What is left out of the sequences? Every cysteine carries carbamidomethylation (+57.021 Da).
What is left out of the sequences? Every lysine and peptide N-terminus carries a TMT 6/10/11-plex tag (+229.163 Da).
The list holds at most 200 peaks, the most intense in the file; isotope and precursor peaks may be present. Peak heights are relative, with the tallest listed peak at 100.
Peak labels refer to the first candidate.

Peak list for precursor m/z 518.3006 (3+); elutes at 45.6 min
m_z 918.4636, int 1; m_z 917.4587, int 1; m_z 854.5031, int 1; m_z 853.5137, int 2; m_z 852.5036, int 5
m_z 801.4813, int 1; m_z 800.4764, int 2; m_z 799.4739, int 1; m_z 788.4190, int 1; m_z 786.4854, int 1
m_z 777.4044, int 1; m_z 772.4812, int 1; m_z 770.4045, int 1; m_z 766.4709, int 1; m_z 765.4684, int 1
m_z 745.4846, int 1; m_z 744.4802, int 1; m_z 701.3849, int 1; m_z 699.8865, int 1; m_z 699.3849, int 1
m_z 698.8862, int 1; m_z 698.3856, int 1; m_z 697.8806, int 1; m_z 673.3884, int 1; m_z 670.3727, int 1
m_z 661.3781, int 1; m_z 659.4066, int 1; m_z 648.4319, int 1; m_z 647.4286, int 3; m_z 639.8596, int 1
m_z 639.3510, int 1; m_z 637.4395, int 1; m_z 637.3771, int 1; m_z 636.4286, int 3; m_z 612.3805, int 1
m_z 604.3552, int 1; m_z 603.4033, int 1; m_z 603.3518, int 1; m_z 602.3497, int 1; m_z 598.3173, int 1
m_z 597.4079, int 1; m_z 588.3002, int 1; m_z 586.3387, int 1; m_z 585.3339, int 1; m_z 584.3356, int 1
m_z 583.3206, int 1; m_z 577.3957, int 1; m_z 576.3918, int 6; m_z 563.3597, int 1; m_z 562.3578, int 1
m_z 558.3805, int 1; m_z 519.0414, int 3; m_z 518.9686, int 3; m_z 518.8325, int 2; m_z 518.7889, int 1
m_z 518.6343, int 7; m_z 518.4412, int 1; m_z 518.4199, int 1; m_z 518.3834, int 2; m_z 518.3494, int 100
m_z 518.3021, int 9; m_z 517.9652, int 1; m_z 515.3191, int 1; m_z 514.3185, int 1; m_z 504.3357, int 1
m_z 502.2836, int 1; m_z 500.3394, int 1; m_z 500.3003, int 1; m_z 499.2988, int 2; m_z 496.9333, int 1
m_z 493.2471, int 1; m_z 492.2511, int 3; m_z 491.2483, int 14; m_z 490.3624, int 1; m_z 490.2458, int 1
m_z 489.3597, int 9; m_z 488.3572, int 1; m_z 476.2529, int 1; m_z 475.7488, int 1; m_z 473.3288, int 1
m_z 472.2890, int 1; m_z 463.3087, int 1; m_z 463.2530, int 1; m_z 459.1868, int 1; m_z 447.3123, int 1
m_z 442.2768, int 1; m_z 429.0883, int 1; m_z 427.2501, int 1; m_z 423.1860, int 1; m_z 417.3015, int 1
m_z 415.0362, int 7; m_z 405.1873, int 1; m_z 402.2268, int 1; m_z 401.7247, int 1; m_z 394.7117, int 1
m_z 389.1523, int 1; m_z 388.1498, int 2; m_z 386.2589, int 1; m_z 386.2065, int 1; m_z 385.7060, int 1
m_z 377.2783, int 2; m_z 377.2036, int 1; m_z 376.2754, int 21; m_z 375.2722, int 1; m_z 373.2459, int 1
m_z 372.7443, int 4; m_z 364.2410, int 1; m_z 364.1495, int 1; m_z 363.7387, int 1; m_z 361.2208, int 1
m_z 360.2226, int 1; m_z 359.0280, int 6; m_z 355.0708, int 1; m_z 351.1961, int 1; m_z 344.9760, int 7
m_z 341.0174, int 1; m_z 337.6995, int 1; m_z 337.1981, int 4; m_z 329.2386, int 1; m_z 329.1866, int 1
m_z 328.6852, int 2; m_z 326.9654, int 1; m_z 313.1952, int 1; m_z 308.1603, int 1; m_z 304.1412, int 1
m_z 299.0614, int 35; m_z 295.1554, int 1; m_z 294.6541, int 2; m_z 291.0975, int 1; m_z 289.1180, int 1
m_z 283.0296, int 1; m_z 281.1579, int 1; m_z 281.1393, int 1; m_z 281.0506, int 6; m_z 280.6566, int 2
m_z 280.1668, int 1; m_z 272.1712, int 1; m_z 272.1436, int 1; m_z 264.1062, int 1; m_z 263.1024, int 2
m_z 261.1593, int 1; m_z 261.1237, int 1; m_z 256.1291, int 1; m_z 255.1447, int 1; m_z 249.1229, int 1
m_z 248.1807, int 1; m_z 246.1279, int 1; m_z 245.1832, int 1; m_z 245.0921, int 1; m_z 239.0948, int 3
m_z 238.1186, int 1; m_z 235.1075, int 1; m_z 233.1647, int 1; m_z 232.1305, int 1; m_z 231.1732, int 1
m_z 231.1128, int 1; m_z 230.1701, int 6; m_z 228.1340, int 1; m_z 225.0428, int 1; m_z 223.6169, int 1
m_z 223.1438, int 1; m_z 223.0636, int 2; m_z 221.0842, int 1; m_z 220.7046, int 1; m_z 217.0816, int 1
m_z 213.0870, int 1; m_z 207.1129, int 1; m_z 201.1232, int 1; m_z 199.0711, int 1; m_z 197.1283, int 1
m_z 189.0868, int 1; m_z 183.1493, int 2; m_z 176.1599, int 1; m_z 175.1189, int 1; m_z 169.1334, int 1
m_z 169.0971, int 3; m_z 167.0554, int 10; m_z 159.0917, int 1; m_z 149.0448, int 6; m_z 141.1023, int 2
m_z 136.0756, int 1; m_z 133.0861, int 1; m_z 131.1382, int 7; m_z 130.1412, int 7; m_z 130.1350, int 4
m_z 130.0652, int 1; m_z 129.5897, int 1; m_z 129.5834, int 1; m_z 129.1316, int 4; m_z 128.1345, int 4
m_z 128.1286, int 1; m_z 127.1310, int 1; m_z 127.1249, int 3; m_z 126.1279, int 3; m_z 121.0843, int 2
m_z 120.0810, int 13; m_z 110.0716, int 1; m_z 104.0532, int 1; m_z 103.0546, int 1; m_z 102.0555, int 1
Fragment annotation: 376.28 y1 +K, 489.36 y2 +I, 245.18 y2^2, 636.43 y3 +F, 765.47 y4 +E, 852.50 y5 +S, 377.20 b1 +M[Oxidation], 491.25 b2 +N, 588.30 b3 +P, 701.38 b4 +I, 788.42 b5 +S, 917.46 b6 +E, 427.25 b2-CH4SO, 770.40 b5-H2O, 463.25 a2, 673.39 a4, 518.30 p^3, 364.15 internal-SEF, 102.06 imm(E), 104.05 imm(M), 120.08 imm(F), 230.17 cleaved tag, 126.13 tag reporter, 127.12 tag reporter, 127.13 tag reporter, 128.13 tag reporter, 128.13 tag reporter, 129.13 tag reporter, 130.14 tag reporter, 130.14 tag reporter, 131.14 tag reporter, 121.08 imm(F) isotope, 231.17 cleaved tag isotope, 377.28 y1 isotope, 490.36 y2 isotope, 492.25 b2 isotope, 766.47 y4 isotope, 853.51 y5 isotope, 918.46 b6 isotope
ID: M[Oxidation]NPISEFIK [0.99]
Molecular formula: C65[13C]8H119N13[15N]2O19S
Precursor mass error: +4.1 ppm
Intensity explained: 30%
Bond coverage: 8 of 8
Organism: Oceanidesulfovibrio marinus
Order taken from the database: none

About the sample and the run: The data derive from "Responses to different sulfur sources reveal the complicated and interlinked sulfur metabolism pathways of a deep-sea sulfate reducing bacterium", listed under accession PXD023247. organism=Oceanidesulfovibrio marinus. Experimental condition: run type: fraction series; strain: CS1; material: cells. The proteins had been digested by trypsin. Fragment spectra were generated by HCD and measured on Q Exactive Plus.